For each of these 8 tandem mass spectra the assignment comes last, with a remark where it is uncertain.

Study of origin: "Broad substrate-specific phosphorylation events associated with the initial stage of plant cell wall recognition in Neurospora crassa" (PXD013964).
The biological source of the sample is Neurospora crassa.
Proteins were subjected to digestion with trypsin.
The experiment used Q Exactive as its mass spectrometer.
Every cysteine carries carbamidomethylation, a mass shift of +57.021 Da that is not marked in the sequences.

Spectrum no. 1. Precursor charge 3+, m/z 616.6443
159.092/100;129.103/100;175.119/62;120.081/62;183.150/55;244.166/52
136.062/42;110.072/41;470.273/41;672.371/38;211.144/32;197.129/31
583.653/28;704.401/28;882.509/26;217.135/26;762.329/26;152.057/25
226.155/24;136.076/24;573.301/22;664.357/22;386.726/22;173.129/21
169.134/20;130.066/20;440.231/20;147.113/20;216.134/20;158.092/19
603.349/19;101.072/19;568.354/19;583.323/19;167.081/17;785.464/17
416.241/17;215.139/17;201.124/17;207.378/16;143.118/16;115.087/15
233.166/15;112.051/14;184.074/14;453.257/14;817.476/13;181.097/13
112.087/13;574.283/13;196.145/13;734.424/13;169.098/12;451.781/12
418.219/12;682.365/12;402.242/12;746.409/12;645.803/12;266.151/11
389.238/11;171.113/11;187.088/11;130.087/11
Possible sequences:
1. RLS(+79.97)NAGTWPLVSNQPK	0.90
2. RLSNAGT(+79.97)WPLVSNQPK	0.10
These differ only in where the modification sits.
Modified residues: phosphorylation on S3 | Monoisotopic mass: 1846.9091 Da | Mass error: +1.1 ppm
Explained peaks for the leading candidate:
159.092/100 immonium W;129.103/100 y1-H2O;175.119/62 unknown;120.081/62 unknown;183.150/55 unknown;244.166/52 y2
136.062/42 unknown;110.072/41 unknown;470.273/41 unknown;672.371/38 y6;211.144/32 unknown;197.129/31 unknown
583.653/28 unknown;704.401/28 unknown;882.509/26 y8;217.135/26 unknown;762.329/26 b7-H2O;152.057/25 unknown
226.155/24 y2-H2O;136.076/24 unknown;573.301/22 y5;664.357/22 unknown;386.726/22 unknown;173.129/21 unknown
169.134/20 unknown;130.066/20 unknown;440.231/20 unknown;147.113/20 y1;216.134/20 unknown;158.092/19 unknown
603.349/19 unknown;101.072/19 immonium Q;568.354/19 unknown;583.323/19 unknown;167.081/17 unknown;785.464/17 y7
416.241/17 unknown;215.139/17 unknown;201.124/17 unknown;207.378/16 unknown;143.118/16 unknown;115.087/15 unknown
233.166/15 unknown;112.051/14 unknown;184.074/14 unknown;453.257/14 b4-H3PO4;817.476/13 unknown;181.097/13 unknown
112.087/13 immonium R-NH3;574.283/13 unknown;196.145/13 unknown;734.424/13 unknown;169.098/12 unknown;451.781/12 unknown
418.219/12 unknown;682.365/12 b7-H3PO4;402.242/12 unknown;746.409/12 unknown;645.803/12 unknown;266.151/11 unknown
389.238/11 unknown;171.113/11 unknown;187.088/11 unknown;130.087/11 y1-NH3

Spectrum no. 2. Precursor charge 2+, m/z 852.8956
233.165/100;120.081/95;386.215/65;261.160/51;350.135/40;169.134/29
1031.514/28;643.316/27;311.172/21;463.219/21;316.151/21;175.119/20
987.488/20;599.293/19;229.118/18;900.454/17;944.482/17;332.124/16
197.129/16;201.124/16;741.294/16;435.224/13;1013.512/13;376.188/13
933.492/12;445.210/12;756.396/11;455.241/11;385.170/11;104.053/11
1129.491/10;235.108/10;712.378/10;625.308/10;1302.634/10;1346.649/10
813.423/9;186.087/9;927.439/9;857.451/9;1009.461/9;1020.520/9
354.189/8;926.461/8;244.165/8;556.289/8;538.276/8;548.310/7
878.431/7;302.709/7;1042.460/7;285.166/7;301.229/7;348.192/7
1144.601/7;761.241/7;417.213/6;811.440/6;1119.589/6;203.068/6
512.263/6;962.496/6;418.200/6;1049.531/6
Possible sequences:
1. IFSDLSSTISTS(+79.97)PNR	0.98
Modified residues: phosphorylation on S12 | Monoisotopic mass: 1703.7767 Da | Mass error: -0.1 ppm
Explained peaks:
233.165/100 a2;120.081/95 immonium F;386.215/65 y3;261.160/51 b2;350.135/40 int FSD;169.134/29 unknown
1031.514/28 y10-H3PO4;643.316/27 y6-H3PO4;311.172/21 unknown;463.219/21 b4;316.151/21 int SDL;175.119/20 y1
987.488/20 unknown;599.293/19 unknown;229.118/18 int DL;900.454/17 unknown;944.482/17 y9-H3PO4;332.124/16 int FSD-H2O
197.129/16 unknown;201.124/16 int LS;741.294/16 y6;435.224/13 a4;1013.512/13 unknown;376.188/13 unknown
933.492/12 unknown;445.210/12 b4-H2O;756.396/11 y7-H3PO4;455.241/11 y4-H3PO4;385.170/11 unknown;104.053/11 unknown
1129.491/10 y10;235.108/10 int FS;712.378/10 unknown;625.308/10 unknown;1302.634/10 unknown;1346.649/10 y13-H3PO4
813.423/9 unknown;186.087/9 unknown;927.439/9 unknown;857.451/9 y8-H3PO4;1009.461/9 unknown;1020.520/9 unknown
354.189/8 unknown;926.461/8 unknown;244.165/8 unknown;556.289/8 y5-H3PO4;538.276/8 unknown;548.310/7 unknown
878.431/7 unknown;302.709/7 unknown;1042.460/7 y9;285.166/7 unknown;301.229/7 unknown;348.192/7 b3
1144.601/7 y11-H3PO4;761.241/7 unknown;417.213/6 unknown;811.440/6 unknown;1119.589/6 unknown;203.068/6 int SD
512.263/6 unknown;962.496/6 unknown;418.200/6 unknown;1049.531/6 unknown

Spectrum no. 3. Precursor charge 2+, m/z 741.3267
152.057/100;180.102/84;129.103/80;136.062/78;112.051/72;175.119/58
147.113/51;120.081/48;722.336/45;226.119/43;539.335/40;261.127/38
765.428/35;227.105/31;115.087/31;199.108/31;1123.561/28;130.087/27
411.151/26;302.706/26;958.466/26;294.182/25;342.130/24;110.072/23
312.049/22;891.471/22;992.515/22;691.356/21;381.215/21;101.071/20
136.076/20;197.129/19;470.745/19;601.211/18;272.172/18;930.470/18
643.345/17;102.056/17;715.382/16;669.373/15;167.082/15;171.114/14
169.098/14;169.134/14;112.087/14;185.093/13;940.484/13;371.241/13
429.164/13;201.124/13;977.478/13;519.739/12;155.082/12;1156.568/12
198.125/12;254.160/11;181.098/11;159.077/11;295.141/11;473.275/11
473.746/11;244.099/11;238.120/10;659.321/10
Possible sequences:
1. IM(+15.99)MTGS(+79.97)PEPAPVR	0.90
2. IM(+15.99)MT(+79.97)GSPEPAPVR	0.05
These differ only in where the modification sits.
Modified residues: oxidation on M2 and phosphorylation on S6 | Monoisotopic mass: 1480.6455 Da | Mass error: -4.5 ppm
Explained peaks for the leading candidate:
152.057/100 unknown;180.102/84 unknown;129.103/80 unknown;136.062/78 unknown;112.051/72 unknown;175.119/58 y1
147.113/51 unknown;120.081/48 unknown;722.336/45 unknown;226.119/43 unknown;539.335/40 y5;261.127/38 b2
765.428/35 y7;227.105/31 unknown;115.087/31 unknown;199.108/31 unknown;1123.561/28 y11-H3PO4;130.087/27 unknown
411.151/26 unknown;302.706/26 unknown;958.466/26 unknown;294.182/25 unknown;342.130/24 unknown;110.072/23 unknown
312.049/22 unknown;891.471/22 y9-H3PO4;992.515/22 y10-H3PO4;691.356/21 unknown;381.215/21 unknown;101.071/20 unknown
136.076/20 unknown;197.129/19 b2-CH4SO;470.745/19 unknown;601.211/18 unknown;272.172/18 unknown;930.470/18 unknown
643.345/17 unknown;102.056/17 immonium E;715.382/16 unknown;669.373/15 unknown;167.082/15 unknown;171.114/14 unknown
169.098/14 unknown;169.134/14 unknown;112.087/14 immonium R-NH3;185.093/13 unknown;940.484/13 unknown;371.241/13 y3
429.164/13 unknown;201.124/13 unknown;977.478/13 unknown;519.739/12 unknown;155.082/12 unknown;1156.568/12 unknown
198.125/12 unknown;254.160/11 unknown;181.098/11 unknown;159.077/11 unknown;295.141/11 unknown;473.275/11 unknown
473.746/11 unknown;244.099/11 unknown;238.120/10 unknown;659.321/10 unknown

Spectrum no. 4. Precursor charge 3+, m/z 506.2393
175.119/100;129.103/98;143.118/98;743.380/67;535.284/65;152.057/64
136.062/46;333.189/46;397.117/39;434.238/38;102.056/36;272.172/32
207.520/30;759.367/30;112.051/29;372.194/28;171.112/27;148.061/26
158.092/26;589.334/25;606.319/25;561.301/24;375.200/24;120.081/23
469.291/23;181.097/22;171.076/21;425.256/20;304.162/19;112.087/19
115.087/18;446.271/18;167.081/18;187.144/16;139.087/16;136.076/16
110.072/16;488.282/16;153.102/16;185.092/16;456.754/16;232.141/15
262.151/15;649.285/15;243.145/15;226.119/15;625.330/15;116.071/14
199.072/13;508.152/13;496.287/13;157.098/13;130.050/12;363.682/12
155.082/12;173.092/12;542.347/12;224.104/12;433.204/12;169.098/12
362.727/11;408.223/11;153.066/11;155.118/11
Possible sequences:
1. KNS(+79.97)IAESTATTTGR	0.90
Modified residues: phosphorylation on S3 | Monoisotopic mass: 1515.6930 Da | Mass error: +2.0 ppm
Explained peaks:
175.119/100 y1;129.103/98 unknown;143.118/98 unknown;743.380/67 unknown;535.284/65 y5;152.057/64 unknown
136.062/46 unknown;333.189/46 y3;397.117/39 unknown;434.238/38 y4;102.056/36 immonium E;272.172/32 unknown
207.520/30 unknown;759.367/30 unknown;112.051/29 unknown;372.194/28 unknown;171.112/27 unknown;148.061/26 unknown
158.092/26 y1-NH3;589.334/25 unknown;606.319/25 y6;561.301/24 unknown;375.200/24 unknown;120.081/23 unknown
469.291/23 unknown;181.097/22 unknown;171.076/21 unknown;425.256/20 b4-H3PO4;304.162/19 unknown;112.087/19 immonium R-NH3
115.087/18 unknown;446.271/18 unknown;167.081/18 unknown;187.144/16 unknown;139.087/16 unknown;136.076/16 unknown
110.072/16 unknown;488.282/16 unknown;153.102/16 unknown;185.092/16 unknown;456.754/16 unknown;232.141/15 y2
262.151/15 unknown;649.285/15 unknown;243.145/15 b2;226.119/15 b2-NH3;625.330/15 b6-H3PO4;116.071/14 unknown
199.072/13 unknown;508.152/13 unknown;496.287/13 b5-H3PO4;157.098/13 unknown;130.050/12 unknown;363.682/12 unknown
155.082/12 unknown;173.092/12 unknown;542.347/12 unknown;224.104/12 unknown;433.204/12 unknown;169.098/12 unknown
362.727/11 unknown;408.223/11 unknown;153.066/11 unknown;155.118/11 unknown

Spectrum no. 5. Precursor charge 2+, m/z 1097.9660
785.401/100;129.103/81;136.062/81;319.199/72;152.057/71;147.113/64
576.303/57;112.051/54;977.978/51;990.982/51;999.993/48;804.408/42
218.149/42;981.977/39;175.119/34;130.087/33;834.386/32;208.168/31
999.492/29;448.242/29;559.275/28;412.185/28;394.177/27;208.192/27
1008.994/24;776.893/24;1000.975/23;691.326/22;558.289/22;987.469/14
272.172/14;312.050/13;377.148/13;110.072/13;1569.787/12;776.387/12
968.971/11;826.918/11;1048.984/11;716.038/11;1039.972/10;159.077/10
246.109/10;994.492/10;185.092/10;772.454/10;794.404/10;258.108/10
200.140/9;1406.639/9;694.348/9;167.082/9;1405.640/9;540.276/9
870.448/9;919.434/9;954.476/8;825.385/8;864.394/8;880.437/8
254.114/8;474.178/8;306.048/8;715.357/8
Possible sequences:
1. TGSTT(+79.97)PS(+79.97)AGRSLDLDQETAK	0.35
2. TGSTT(+79.97)PSAGRS(+79.97)LDLDQETAK	0.30
3. TGST(+79.97)TPSAGRS(+79.97)LDLDQETAK	0.15
4. TGST(+79.97)TPS(+79.97)AGRSLDLDQETAK	0.10
These differ only in where the modification sits.
Explained peaks for the leading candidate:
785.401/100 y15-H3PO4^2;129.103/81 y1-H2O;136.062/81 unknown;319.199/72 y3;152.057/71 unknown;147.113/64 y1
576.303/57 y5;112.051/54 unknown;977.978/51 unknown;990.982/51 unknown;999.993/48 unknown;804.408/42 y7
218.149/42 y2;981.977/39 unknown;175.119/34 unknown;130.087/33 y1-NH3;834.386/32 y15^2;208.168/31 unknown
999.492/29 unknown;448.242/29 y4;559.275/28 y5-NH3;412.185/28 unknown;394.177/27 unknown;208.192/27 unknown
1008.994/24 unknown;776.893/24 unknown;1000.975/23 unknown;691.326/22 y6;558.289/22 y5-H2O;987.469/14 unknown
272.172/14 unknown;312.050/13 unknown;377.148/13 unknown;110.072/13 unknown;1569.787/12 y15-H3PO4;776.387/12 unknown
968.971/11 unknown;826.918/11 unknown;1048.984/11 precursor-H3PO4^2;716.038/11 unknown;1039.972/10 unknown;159.077/10 b2
246.109/10 b3;994.492/10 unknown;185.092/10 unknown;772.454/10 unknown;794.404/10 unknown;258.108/10 unknown
200.140/9 y2-H2O;1406.639/9 b14-H3PO4;694.348/9 unknown;167.082/9 unknown;1405.640/9 unknown;540.276/9 unknown
870.448/9 unknown;919.434/9 y8;954.476/8 unknown;825.385/8 y15-H2O^2;864.394/8 unknown;880.437/8 unknown
254.114/8 unknown;474.178/8 unknown;306.048/8 unknown;715.357/8 unknown

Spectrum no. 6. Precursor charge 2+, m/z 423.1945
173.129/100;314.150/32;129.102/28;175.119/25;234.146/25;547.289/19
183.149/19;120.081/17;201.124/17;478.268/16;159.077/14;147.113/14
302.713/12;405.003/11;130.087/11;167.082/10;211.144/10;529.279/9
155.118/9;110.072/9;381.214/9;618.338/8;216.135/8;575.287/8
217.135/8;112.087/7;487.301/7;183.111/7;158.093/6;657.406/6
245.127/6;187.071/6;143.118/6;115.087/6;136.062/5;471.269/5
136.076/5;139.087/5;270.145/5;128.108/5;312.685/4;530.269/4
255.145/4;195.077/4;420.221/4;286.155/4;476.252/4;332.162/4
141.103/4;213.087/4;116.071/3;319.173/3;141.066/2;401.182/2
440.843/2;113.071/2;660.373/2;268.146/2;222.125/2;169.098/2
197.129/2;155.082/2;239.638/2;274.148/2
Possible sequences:
1. SLS(+79.97)PFSK	0.99
Modified residues: phosphorylation on S3 | Monoisotopic mass: 844.3732 Da | Mass error: +1.5 ppm
Explained peaks:
173.129/100 a2;314.150/32 int PFS-H2O;129.102/28 y1-H2O;175.119/25 unknown;234.146/25 y2;547.289/19 y5-H3PO4
183.149/19 unknown;120.081/17 immonium F;201.124/17 b2;478.268/16 y4;159.077/14 unknown;147.113/14 y1
302.713/12 unknown;405.003/11 unknown;130.087/11 y1-NH3;167.082/10 unknown;211.144/10 unknown;529.279/9 unknown
155.118/9 unknown;110.072/9 unknown;381.214/9 y3;618.338/8 unknown;216.135/8 y2-H2O;575.287/8 unknown
217.135/8 int PF-CO;112.087/7 unknown;487.301/7 unknown;183.111/7 b2-H2O;158.093/6 unknown;657.406/6 unknown
245.127/6 int PF;187.071/6 unknown;143.118/6 unknown;115.087/6 unknown;136.062/5 unknown;471.269/5 unknown
136.076/5 unknown;139.087/5 unknown;270.145/5 b3-H3PO4;128.108/5 unknown;312.685/4 unknown;530.269/4 unknown
255.145/4 unknown;195.077/4 unknown;420.221/4 unknown;286.155/4 unknown;476.252/4 unknown;332.162/4 int PFS
141.103/4 unknown;213.087/4 unknown;116.071/3 unknown;319.173/3 unknown;141.066/2 unknown;401.182/2 unknown
440.843/2 unknown;113.071/2 unknown;660.373/2 y6-H3PO4;268.146/2 unknown;222.125/2 unknown;169.098/2 unknown
197.129/2 unknown;155.082/2 unknown;239.638/2 y4^2;274.148/2 y5-H3PO4^2

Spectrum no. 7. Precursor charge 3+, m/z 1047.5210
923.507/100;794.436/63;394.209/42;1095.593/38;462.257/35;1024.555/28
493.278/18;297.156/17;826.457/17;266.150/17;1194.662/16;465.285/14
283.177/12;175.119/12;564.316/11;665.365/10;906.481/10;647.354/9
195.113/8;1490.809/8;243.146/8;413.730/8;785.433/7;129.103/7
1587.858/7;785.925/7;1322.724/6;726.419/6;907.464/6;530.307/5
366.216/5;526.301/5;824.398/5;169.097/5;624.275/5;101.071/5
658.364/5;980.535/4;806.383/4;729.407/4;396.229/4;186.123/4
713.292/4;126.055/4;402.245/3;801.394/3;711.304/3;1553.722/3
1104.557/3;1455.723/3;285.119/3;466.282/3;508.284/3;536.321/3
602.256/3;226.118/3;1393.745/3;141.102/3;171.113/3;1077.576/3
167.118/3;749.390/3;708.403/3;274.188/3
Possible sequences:
1. KNS(+79.97)TLSITSNANNQPPAQVATPPAQQQVR	0.80
2. KNST(+79.97)LSITSNANNQPPAQVATPPAQQQVR	0.15
These differ only in where the modification sits.
Explained peaks for the leading candidate:
923.507/100 y8;794.436/63 y15^2;394.209/42 int QPPA;1095.593/38 y10;462.257/35 y8^2;1024.555/28 y9
493.278/18 int PPAQV;297.156/17 int PAQ;826.457/17 y7;266.150/17 int PPA;1194.662/16 y11;465.285/14 unknown
283.177/12 unknown;175.119/12 y1;564.316/11 int PPAQVA;665.365/10 unknown;906.481/10 y8-NH3;647.354/9 unknown
195.113/8 int PP;1490.809/8 y14;243.146/8 b2;413.730/8 y7^2;785.433/7 y15-H2O^2;129.103/7 unknown
1587.858/7 y15;785.925/7 y15-NH3^2;1322.724/6 y12;726.419/6 b7-H3PO4;907.464/6 unknown;530.307/5 y4
366.216/5 unknown;526.301/5 b5-H3PO4;824.398/5 b7;169.097/5 int PA;624.275/5 b5;101.071/5 immonium Q
658.364/5 y5;980.535/4 unknown;806.383/4 b7-H2O;729.407/4 y6;396.229/4 unknown;186.123/4 unknown
713.292/4 unknown;126.055/4 unknown;402.245/3 y3;801.394/3 unknown;711.304/3 b6;1553.722/3 unknown
1104.557/3 unknown;1455.723/3 b14-H3PO4;285.119/3 unknown;466.282/3 unknown;508.284/3 unknown;536.321/3 unknown
602.256/3 unknown;226.118/3 b2-NH3;1393.745/3 y13;141.102/3 int PA-CO;171.113/3 int VA;1077.576/3 y10-H2O
167.118/3 int PP-CO;749.390/3 unknown;708.403/3 unknown;274.188/3 y2

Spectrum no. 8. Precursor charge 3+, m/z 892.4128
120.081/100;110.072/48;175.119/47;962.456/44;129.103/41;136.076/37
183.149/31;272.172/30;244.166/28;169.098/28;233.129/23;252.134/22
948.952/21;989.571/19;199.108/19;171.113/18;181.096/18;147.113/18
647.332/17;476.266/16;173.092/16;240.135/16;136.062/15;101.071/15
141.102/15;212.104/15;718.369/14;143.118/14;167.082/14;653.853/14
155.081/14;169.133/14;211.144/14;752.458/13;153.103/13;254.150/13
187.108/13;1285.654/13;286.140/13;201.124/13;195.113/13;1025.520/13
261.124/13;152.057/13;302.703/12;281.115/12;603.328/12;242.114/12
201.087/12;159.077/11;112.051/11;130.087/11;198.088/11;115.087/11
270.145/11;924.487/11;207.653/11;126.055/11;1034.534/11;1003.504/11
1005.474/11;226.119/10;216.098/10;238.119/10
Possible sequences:
1. NS(+79.97)GGTIGTNHNSGLPYTSAGNTHLPK	0.25
2. NSGGT(+79.97)IGTNHNSGLPYTSAGNTHLPK	0.20
3. NSGGTIGTNHNS(+79.97)GLPYTSAGNTHLPK	0.10
These differ only in where the modification sits.
Explained peaks for the leading candidate:
120.081/100 unknown;110.072/48 immonium H;175.119/47 unknown;962.456/44 unknown;129.103/41 y1-H2O;136.076/37 immonium Y
183.149/31 unknown;272.172/30 unknown;244.166/28 y2;169.098/28 unknown;233.129/23 unknown;252.134/22 unknown
948.952/21 unknown;989.571/19 unknown;199.108/19 unknown;171.113/18 unknown;181.096/18 unknown;147.113/18 y1
647.332/17 unknown;476.266/16 unknown;173.092/16 unknown;240.135/16 unknown;136.062/15 unknown;101.071/15 unknown
141.102/15 unknown;212.104/15 unknown;718.369/14 unknown;143.118/14 unknown;167.082/14 unknown;653.853/14 unknown
155.081/14 unknown;169.133/14 unknown;211.144/14 unknown;752.458/13 unknown;153.103/13 unknown;254.150/13 unknown
187.108/13 unknown;1285.654/13 y12;286.140/13 unknown;201.124/13 unknown;195.113/13 unknown;1025.520/13 unknown
261.124/13 unknown;152.057/13 unknown;302.703/12 unknown;281.115/12 unknown;603.328/12 unknown;242.114/12 unknown
201.087/12 unknown;159.077/11 unknown;112.051/11 unknown;130.087/11 y1-NH3;198.088/11 unknown;115.087/11 unknown
270.145/11 unknown;924.487/11 y9;207.653/11 unknown;126.055/11 unknown;1034.534/11 unknown;1003.504/11 unknown
1005.474/11 unknown;226.119/10 unknown;216.098/10 unknown;238.119/10 unknown